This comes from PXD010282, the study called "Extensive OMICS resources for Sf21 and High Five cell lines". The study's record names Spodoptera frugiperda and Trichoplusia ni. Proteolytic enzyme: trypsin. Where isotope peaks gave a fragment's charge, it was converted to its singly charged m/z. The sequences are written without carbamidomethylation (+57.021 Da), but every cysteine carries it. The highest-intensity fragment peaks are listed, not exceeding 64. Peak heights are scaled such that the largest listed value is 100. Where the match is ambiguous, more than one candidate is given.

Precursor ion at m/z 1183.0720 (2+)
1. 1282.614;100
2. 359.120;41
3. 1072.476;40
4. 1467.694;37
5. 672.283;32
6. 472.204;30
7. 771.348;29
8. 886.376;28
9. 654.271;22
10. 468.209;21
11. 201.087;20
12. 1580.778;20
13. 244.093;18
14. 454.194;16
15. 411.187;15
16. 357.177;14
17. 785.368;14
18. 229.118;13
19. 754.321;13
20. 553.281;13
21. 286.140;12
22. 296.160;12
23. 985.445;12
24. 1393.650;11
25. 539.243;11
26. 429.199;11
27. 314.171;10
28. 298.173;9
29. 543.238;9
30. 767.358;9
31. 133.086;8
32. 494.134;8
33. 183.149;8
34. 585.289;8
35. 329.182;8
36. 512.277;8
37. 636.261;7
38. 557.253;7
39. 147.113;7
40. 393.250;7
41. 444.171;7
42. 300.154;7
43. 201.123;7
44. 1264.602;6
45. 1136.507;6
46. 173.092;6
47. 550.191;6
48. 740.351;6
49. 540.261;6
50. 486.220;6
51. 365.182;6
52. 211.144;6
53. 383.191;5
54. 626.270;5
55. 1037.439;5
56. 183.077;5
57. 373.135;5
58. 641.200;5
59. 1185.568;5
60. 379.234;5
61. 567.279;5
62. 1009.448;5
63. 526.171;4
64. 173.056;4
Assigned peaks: y1 (147.113); y3 (393.250); y4 (553.281); y5 (771.348); y6 (886.376); y7 (985.445); y8 (1072.476); y9 (1185.568); y10 (1282.614); y12 (1467.694); y13 (1580.778); b2 (201.087); b3 (314.171); b4 (429.199); b5 (486.220); b6 (557.253); b7 (672.283); b8 (785.368); y5-NH3 (754.321); y10-H2O (1264.602); y11-NH3 (1393.650); b2-H2O (183.077); b3-H2O (296.160); b4-H2O (411.187); b5-H2O (468.209); b6-H2O (539.243); b7-H2O (654.271); b8-H2O (767.358); a2 (173.092); internal-DG (173.056); internal-PI-CO (183.149); internal-IS (201.123); internal-PI (211.144); internal-LD (229.118); internal-DGA (244.093); internal-LDG (286.140); internal-ALD (300.154); internal-ALDG (357.177); internal-DGAD (359.120); internal-DW(+31.99)C (494.134); internal-W(+31.99)CF (526.171); internal-DW(+31.99)CF (641.200)
Putative peptide: EALDGADILGQPISVDW(+31.99)CFVK 0.90
Mods: dioxidation on W17
Molecular formula: C105H161N25O35S
Error: -0.6 ppm
Intensity explained: 80%
Cleavages seen: 17 of 20
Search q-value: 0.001
Source protein: RNA-binding protein 8A (LOC118279860, A0A2H1W6J9)
Position in protein: 136-156
Species: Spodoptera frugiperda
Measured neutral mass: 2364.129 Da
Order taken from the database: E1-A2, G10-Q11, F19-V20